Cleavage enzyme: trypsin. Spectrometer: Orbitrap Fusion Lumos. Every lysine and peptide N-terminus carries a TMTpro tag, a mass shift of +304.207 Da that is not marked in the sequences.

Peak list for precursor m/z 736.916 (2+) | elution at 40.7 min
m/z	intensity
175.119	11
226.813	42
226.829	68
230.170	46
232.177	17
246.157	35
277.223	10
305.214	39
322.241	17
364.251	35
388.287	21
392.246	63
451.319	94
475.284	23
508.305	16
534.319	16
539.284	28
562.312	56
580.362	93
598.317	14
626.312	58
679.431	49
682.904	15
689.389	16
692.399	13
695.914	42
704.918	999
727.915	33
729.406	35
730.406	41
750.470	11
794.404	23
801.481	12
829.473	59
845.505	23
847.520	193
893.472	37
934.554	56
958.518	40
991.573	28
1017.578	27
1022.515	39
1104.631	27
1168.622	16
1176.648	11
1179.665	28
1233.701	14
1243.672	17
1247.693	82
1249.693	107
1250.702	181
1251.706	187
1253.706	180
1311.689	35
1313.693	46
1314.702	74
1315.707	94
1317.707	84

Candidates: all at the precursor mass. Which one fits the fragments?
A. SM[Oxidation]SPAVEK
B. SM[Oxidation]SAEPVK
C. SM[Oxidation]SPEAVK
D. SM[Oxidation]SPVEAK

A (SM[Oxidation]SPAVEK). Matches among the b and y ions: 12 for A, 7 for B, 8 for C and 8 for D.

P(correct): 99%
Fragment annotation: 451.319 -> y1 +K | 580.362 -> y2 +E | 679.431 -> y3 +V | 750.470 -> y4 +A | 847.520 -> y5 +P | 934.554 -> y6 +S | 392.246 -> b1 +S | 539.284 -> b2 +M[Oxidation] | 626.312 -> b3 +S | 794.404 -> b5 +PA | 893.472 -> b6 +V | 1022.515 -> b7 +E | 475.284 -> b2-CH4SO | 562.312 -> b3-CH4SO | 730.406 -> b5-CH4SO | 829.473 -> b6-CH4SO | 958.518 -> b7-CH4SO | 364.251 -> a1 | 598.317 -> a3 | 704.918 -> p-CH4SO^2 | 727.915 -> p-H2O^2 | 305.214 -> tag ion